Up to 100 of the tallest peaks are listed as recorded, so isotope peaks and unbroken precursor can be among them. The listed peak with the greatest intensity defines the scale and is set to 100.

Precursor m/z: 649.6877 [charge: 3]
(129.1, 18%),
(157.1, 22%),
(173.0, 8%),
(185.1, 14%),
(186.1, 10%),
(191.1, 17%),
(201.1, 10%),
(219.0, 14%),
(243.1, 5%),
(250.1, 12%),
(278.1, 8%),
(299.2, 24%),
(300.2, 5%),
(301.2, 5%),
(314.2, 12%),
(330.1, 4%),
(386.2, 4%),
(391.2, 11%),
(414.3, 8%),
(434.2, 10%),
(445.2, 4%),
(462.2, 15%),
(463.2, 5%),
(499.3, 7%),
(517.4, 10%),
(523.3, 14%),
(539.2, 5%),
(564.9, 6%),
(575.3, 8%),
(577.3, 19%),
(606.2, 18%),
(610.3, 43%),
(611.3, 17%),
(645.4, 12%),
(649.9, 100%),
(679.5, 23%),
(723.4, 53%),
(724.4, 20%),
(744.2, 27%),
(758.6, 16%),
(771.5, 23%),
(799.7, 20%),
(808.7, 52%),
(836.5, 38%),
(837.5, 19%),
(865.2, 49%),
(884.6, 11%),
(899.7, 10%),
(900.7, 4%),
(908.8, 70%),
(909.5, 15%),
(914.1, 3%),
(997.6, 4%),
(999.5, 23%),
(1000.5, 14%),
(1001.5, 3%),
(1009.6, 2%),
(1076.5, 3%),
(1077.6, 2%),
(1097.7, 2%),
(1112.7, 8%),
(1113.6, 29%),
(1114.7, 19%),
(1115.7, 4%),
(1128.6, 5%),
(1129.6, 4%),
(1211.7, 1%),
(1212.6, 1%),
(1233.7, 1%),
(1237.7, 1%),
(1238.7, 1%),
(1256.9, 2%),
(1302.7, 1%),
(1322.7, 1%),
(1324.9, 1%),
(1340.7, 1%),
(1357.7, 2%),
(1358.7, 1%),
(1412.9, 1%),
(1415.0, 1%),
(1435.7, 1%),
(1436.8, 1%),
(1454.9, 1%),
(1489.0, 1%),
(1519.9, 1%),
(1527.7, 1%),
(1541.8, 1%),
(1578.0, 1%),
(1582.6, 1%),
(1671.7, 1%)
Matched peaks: 129.1 [y1-H2O], 191.1 [a2], 201.1 [b2-H2O], 219.0 [b2], 314.2 [b3-H2O], 386.2 [y3-H2O], 499.3 [y4-H2O], 517.4 [y4], 564.9 [y9++], 577.3 [y14+++], 606.2 [y15+++], 645.4 [y5], 679.5 [y11++], 744.2 [y12++], 758.6 [y6], 799.7 [y13-H2O++], 808.7 [y13++], 836.5 [b14++], 865.2 [y14++], 899.7 [y15-H2O++], 908.8 [y15++], 999.5 [y8], 1000.5 [y8 isotope], 1076.5 [b9], 1077.6 [b9 isotope], 1128.6 [y9], 1129.6 [y9 isotope], 1256.9 [y10], 1302.7 [b11], 1357.7 [y11], 1358.7 [y11 isotope]
Matches:
#1 MSLEETKEQILKLQEK, 0.99
Modified residues: none | Molecular formula: C84H147N21O29S | Monoisotopic mass: 1946.0394 Da | Precursor mass error: +0.9 ppm | Intensity explained: 46% | Cleavages seen: 13 of 15 | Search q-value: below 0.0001 | Source protein: G protein pathway suppressor 2 (Gps2, Q921N8) | Position in protein: 60-75 | Organism: Mus musculus | Measured neutral mass: 1946.041 Da | Residues whose order the peaks leave open: L13-Q14, E15-K16

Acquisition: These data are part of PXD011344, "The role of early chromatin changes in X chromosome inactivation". Biological source: Mus musculus. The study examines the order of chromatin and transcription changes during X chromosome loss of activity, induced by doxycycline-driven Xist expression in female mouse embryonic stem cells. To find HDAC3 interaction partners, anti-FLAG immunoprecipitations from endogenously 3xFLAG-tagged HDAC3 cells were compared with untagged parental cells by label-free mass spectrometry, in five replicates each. Conditions of this sample: strain: TX1072 female embryonic stem cell line or derived clone; material: embryonic stem cell nuclear extract; extract: anti-FLAG immunoprecipitation, on-bead digest. The peptides come from proteins digested with trypsin. MS/MS on Orbitrap Fusion, fragmentation by HCD. MS2 resolution: low (0.5 m/z tolerance).